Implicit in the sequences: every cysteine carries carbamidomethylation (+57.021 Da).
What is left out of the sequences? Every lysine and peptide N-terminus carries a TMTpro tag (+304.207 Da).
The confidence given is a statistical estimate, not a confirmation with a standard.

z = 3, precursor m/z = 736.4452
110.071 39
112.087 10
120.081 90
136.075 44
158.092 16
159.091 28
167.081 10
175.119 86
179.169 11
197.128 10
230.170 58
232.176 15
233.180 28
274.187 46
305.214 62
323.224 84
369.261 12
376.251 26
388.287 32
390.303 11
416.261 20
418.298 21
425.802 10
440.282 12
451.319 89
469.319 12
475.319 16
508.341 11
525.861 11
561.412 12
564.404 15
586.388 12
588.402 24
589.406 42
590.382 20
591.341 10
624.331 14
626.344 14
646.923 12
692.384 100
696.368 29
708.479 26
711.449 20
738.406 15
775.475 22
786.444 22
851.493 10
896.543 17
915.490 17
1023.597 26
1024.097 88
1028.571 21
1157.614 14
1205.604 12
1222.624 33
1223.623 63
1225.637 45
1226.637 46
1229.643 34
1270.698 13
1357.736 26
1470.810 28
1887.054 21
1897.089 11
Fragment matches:
  175.119 y1
  416.261 y3
  786.444 y6
  915.490 y7
  1028.571 y8
  1157.614 y9
  1270.698 y10
  1357.736 y11
  1470.810 y12
  369.261 b1++
  425.802 b2++
  469.319 b3++
  525.861 b4++
  590.382 b5++
  646.923 b6++
  711.449 b7++
  775.475 b8++
  896.543 b10++
  158.092 y1-NH3
  112.087 immonium R-NH3
  305.214 intact tag
ID: KLSLEIEQLELQR (99%)
Modifications: only the fixed ones
Intensity explained: 25%
Observed mass: 2206.314 Da
Peptide ends: one end was not made by the enzyme
Residues whose order the peaks leave open: L9-E10, L11-Q12

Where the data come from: Sample species: Homo sapiens. Cleavage enzyme: trypsin. For these measurements the instrument was Orbitrap Exploris 480 and fragmentation was done by HCD.